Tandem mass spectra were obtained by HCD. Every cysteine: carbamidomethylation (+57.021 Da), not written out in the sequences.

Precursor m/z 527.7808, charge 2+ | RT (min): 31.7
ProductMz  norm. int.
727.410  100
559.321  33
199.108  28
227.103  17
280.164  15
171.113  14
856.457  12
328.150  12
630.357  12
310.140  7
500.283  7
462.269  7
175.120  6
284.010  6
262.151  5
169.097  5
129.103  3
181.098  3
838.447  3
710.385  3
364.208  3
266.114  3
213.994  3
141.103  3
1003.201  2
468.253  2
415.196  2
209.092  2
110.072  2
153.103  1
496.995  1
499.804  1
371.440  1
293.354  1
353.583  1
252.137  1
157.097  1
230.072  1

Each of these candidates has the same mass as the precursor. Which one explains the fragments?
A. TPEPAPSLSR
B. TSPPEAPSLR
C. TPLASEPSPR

(A)
For the b and y ions, the match counts are 11 for A, 1 for B and 3 for C.

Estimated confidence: 99%
Identified fragments:
141.103  internal PA-CO
169.097  internal PA
171.113  a2
175.120  y1
181.098  b2-H2O
199.108  b2
209.092  internal PE-H2O
227.103  internal PE
262.151  y2
280.164  y5++
310.140  b3-H2O
328.150  b3
364.208  y7++
462.269  y4
468.253  y9-H2O++
559.321  y5
630.357  y6
710.385  y7-NH3
727.410  y7
838.447  y8-H2O
856.457  y8